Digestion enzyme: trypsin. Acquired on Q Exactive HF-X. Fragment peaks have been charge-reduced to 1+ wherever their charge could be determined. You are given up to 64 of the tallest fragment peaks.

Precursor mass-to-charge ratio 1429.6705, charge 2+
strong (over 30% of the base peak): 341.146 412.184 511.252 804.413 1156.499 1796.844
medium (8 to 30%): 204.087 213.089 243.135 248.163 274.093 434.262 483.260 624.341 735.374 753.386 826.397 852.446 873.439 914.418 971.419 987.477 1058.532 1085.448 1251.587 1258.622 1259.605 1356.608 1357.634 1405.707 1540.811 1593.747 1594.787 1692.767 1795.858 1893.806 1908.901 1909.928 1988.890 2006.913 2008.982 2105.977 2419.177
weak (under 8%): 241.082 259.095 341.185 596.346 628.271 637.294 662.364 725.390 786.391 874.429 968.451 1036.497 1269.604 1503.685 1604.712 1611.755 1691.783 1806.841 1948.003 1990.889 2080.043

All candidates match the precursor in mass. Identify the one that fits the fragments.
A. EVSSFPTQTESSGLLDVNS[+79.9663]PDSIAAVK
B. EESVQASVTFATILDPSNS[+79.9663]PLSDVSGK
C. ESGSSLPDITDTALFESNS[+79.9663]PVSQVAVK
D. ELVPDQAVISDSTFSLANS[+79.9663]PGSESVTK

D
Ion matches (b and y): 0 for A, 1 for B, 1 for C and 16 for D.

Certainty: 0.98
Annotation:
- internal-PD, 213.089
- b2, 243.135
- y2, 248.163
- internal-PDQ, 341.146
- internal-PDQA, 412.184
- y4, 434.262
- internal-PDQAV, 511.252
- internal-PDQAVI, 624.341
- a7, 725.390
- b7-H2O, 735.374
- b7, 753.386
- y8-H2O, 786.391
- y8, 804.413
- b8, 852.446
- y9-H3PO4, 873.439
- y9, 971.419
- y10-H3PO4, 987.477
- y11-H3PO4, 1058.532
- y10, 1085.448
- y11, 1156.499
- y12-H2O, 1251.587
- y13-H3PO4, 1258.622
- y25-H3PO4²⁺, 1259.605
- y12, 1269.604
- y13, 1356.608
- y14-H3PO4, 1405.707
- y14, 1503.685
- y16-H3PO4, 1593.747
- y15, 1604.712
- y16, 1691.783
- y18-H3PO4, 1795.858
- y18, 1893.806
- y19-H3PO4, 1908.901
- y19-H2O, 1988.890
- y19, 2006.913
- y20, 2105.977
- y24-H3PO4, 2419.177